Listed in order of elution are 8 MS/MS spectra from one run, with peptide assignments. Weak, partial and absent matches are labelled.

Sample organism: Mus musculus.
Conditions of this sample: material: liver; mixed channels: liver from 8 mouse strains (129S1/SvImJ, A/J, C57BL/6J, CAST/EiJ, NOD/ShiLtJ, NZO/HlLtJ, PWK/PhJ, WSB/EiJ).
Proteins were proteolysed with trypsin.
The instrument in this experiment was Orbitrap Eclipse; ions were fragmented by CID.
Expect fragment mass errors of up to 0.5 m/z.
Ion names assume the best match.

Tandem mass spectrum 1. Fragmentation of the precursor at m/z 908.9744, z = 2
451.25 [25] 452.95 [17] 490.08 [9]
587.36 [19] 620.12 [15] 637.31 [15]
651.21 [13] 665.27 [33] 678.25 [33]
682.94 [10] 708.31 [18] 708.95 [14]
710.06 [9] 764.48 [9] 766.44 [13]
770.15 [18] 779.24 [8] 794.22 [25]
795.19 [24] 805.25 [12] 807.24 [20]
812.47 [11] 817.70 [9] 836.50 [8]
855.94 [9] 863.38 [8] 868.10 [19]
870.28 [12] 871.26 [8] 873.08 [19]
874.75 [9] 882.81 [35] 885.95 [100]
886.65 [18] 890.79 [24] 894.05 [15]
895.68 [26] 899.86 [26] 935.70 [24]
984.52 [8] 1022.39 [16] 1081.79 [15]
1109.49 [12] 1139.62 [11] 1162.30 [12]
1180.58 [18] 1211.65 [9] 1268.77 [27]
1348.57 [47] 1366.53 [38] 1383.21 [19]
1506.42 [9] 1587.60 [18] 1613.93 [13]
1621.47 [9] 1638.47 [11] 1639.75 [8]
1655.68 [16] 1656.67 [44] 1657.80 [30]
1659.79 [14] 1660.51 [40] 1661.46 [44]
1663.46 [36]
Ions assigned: 451.25 y1, 637.31 y3, 678.25 b3, 708.31 y4, 779.24 a4, 807.24 b4, 882.81 y6, 899.86 precursor-H2O^2, 1022.39 b6, 1109.49 b7, 1139.62 y8, 1180.58 b8, 1268.77 y9, 1348.57 b10-H2O, 1366.53 b10
Suggested sequence: [TMTpro]-S[Formyl]EEEQSSASVK[TMTpro] (0.85)
Calculated monoisotopic mass: 1815.9347 Da | Precursor mass error: -0.3 ppm | Backbone bonds with an ion: 8 of 10 | Order taken from the database: S1-E2, S9-V10

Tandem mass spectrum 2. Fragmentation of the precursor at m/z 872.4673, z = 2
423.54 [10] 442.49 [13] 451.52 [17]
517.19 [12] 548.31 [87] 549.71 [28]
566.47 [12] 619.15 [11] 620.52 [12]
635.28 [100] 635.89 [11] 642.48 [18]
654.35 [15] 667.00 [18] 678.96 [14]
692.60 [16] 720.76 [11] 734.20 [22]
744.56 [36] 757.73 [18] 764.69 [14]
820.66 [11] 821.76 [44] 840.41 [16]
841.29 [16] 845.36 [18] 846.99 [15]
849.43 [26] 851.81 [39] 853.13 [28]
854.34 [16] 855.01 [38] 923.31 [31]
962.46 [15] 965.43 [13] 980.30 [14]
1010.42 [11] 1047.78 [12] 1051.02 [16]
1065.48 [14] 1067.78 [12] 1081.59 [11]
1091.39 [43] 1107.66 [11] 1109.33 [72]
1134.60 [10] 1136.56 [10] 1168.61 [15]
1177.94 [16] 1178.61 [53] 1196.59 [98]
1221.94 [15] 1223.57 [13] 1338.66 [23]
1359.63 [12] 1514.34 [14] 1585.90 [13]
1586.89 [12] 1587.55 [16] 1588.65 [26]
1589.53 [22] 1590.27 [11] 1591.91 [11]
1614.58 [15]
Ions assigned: 451.52 y1, 548.31 y2, 821.76 y5, 923.31 b6, 1065.48 y7, 1107.66 b8-H2O, 1136.56 y8, 1178.61 b9-H2O, 1196.59 b9, 1223.57 y9, 1338.66 y10
Suggested sequence: [TMTpro]-TDSAT[Formyl]DTTAPK[TMTpro] (0.80)

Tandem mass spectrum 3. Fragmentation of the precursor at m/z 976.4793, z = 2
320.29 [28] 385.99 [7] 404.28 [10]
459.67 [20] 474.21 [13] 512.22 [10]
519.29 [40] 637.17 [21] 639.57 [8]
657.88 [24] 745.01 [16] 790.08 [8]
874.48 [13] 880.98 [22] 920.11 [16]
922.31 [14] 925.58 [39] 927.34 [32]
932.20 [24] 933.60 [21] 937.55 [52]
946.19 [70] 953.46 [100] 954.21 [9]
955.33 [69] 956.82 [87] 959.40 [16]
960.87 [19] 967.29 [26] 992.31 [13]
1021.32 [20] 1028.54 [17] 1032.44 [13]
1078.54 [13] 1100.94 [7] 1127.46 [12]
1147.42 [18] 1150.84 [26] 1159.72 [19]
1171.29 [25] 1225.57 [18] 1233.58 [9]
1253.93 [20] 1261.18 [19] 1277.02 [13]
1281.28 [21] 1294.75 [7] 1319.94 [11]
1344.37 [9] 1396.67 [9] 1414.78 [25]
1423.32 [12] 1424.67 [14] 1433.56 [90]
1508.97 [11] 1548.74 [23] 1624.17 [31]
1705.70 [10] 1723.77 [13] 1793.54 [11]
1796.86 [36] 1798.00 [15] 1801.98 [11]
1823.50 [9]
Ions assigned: 404.28 b1, 512.22 y4-NH3, 519.29 b2, 790.08 b5-NH3, 874.48 y7, 967.29 precursor-H2O^2, 1021.32 b7, 1032.44 y9, 1078.54 b8, 1127.46 y10-H2O, 1294.75 b10, 1433.56 y13, 1548.74 y14
Suggested sequence: [TMTpro]-VDNSSLTGESEPQT[Formyl]R (0.85)
Calculated monoisotopic mass: 1950.9455 Da | Precursor mass error: -0.8 ppm | Backbone bonds with an ion: 6 of 14 | Order taken from the database: N3-L6, E9-S10, E11-R15

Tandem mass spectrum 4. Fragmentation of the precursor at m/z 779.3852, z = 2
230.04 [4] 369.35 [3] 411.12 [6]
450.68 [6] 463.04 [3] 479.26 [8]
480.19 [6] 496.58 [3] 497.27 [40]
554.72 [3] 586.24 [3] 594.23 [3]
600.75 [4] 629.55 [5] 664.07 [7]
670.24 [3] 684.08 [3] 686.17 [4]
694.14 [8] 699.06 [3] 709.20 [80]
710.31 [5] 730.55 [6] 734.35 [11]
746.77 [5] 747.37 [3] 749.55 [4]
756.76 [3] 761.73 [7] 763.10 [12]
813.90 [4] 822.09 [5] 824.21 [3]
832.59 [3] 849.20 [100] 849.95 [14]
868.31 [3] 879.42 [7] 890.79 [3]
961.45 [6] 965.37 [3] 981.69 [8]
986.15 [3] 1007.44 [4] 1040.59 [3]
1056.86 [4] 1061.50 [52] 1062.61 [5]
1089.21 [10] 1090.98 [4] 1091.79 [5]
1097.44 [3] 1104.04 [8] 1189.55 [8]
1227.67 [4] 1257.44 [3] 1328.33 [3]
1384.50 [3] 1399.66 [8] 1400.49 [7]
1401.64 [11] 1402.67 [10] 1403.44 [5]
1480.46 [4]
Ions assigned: 369.35 y3, 479.26 y4-H2O, 497.27 y4, 594.23 y5-H2O, 709.20 y6, 710.31 y6 13C, 734.35 b3, 849.20 b4, 1061.50 b6, 1062.61 b6 13C, 1189.55 b7
Suggested sequence: [TMTpro]-NT[Formyl]WDPDQPPR (0.30)

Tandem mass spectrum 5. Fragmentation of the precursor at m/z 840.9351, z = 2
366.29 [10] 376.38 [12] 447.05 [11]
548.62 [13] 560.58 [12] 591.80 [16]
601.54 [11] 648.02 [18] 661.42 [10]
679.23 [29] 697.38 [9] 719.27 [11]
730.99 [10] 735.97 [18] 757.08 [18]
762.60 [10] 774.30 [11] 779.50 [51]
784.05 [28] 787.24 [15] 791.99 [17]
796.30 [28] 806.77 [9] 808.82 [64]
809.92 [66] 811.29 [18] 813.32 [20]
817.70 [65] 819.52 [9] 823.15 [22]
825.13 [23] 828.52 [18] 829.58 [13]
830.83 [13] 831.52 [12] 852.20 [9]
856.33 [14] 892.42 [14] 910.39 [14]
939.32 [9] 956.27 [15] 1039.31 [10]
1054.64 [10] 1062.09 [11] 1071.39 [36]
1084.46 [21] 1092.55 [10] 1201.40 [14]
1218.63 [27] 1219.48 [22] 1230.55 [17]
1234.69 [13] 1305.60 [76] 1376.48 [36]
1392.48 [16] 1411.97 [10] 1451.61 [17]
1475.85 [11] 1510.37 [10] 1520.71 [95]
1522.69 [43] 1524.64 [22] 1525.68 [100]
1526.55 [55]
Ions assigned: 376.38 b1, 447.05 y4, 697.38 a4, 828.52 y8, 892.42 b6-H2O, 910.39 b6, 956.27 y9, 1071.39 y10, 1218.63 y11, 1219.48 y11 13C, 1234.69 b9, 1305.60 y12
Suggested sequence: [TMTpro]-ASFS[Formyl]QGPINSANR (0.75)

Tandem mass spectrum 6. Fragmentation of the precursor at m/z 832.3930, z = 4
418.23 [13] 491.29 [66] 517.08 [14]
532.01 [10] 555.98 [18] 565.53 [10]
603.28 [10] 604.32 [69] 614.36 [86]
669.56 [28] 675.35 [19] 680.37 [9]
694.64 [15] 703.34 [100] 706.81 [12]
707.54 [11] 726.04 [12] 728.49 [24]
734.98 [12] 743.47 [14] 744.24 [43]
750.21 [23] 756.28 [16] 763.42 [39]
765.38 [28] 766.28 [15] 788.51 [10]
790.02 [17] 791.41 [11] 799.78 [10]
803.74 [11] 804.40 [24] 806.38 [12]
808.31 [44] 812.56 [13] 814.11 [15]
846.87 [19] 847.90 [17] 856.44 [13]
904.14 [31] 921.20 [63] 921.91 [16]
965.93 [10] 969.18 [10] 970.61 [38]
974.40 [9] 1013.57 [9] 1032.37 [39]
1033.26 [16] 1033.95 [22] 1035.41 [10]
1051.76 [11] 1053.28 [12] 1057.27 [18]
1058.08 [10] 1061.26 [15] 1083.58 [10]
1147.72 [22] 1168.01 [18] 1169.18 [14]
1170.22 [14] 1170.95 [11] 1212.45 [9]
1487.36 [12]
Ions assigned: 418.23 y4, 614.36 b13^3, 744.24 y14^2, 763.42 b10^2, 808.31 y15^2, 856.44 b12^2, 904.14 y9 or b21^3, 921.20 b13^2, 1051.76 b26^3, 1083.58 b16^2, 1147.72 b17^2, 1212.45 b18^2
Suggested sequence: [TMTpro]-FPDREENPVHSVEPS[Formyl]IQENGDEAGEGR (0.85)
Calculated monoisotopic mass: 3325.5408 Da | Precursor mass error: +0.6 ppm | Backbone bonds with an ion: 8 of 26 | Order taken from the database: F1-H10, S11-V12, P14-I16, N19-A23, G24-G26

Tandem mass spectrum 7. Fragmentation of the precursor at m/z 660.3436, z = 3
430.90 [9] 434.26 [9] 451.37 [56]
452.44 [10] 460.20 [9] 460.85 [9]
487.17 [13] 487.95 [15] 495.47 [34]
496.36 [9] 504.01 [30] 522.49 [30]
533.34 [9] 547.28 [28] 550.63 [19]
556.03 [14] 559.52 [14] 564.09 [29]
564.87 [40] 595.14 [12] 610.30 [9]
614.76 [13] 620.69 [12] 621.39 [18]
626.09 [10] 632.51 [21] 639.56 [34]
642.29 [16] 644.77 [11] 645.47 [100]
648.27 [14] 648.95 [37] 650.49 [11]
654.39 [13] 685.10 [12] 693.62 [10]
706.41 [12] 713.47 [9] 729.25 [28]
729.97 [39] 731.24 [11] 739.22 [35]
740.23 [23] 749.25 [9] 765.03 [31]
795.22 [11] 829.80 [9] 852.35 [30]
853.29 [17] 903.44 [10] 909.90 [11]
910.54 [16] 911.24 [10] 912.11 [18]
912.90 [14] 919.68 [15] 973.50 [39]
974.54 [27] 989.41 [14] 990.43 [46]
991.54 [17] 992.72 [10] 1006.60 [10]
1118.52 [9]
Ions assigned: 434.26 b1, 495.47 y8^2 or b7^2, 533.34 b2, 559.52 y10^2, 620.69 b9^2, 654.39 precursor-H2O^3, 713.47 b11^2, 731.24 b4-H2O, 739.22 y6, 749.25 b4, 852.35 y7 or b13^2, 989.41 y8, 990.43 b7, 991.54 b7 13C
Suggested sequence: [TMTpro]-EVESIGAHLNAYS[Formyl]TR (0.50); alternatively [TMTpro]-EVESIGAHLNAYST[Formyl]R (0.40)
Same sequence; the site is what is uncertain.

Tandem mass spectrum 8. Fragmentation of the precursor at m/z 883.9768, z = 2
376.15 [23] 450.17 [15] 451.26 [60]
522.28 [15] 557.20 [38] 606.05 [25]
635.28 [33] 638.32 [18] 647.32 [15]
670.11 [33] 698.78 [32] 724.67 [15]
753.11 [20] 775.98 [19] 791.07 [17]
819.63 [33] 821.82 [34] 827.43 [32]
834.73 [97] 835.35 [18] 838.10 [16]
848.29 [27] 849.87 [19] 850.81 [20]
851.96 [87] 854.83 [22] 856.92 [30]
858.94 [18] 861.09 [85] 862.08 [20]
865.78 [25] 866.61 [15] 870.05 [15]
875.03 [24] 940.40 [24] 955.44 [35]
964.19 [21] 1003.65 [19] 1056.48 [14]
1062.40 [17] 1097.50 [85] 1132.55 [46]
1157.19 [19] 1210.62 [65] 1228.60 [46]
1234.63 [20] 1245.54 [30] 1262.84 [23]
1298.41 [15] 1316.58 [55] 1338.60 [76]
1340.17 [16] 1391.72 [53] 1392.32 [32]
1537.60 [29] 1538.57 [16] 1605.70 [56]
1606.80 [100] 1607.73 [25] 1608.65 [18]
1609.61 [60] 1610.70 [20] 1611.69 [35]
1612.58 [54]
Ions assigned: 376.15 b1, 451.26 y1, 522.28 y2, 635.28 y3, 875.03 precursor-H2O^2, 1056.48 y6, 1132.55 b7, 1228.60 y8, 1245.54 b8, 1316.58 b9, 1391.72 y9
Suggested sequence: [TMTpro]-AYGS[Formyl]YEELAK[TMTpro] (0.85)
Calculated monoisotopic mass: 1765.9384 Da | Precursor mass error: +0.4 ppm | Backbone bonds with an ion: 6 of 9 | Order taken from the database: G3-S4, Y5-E7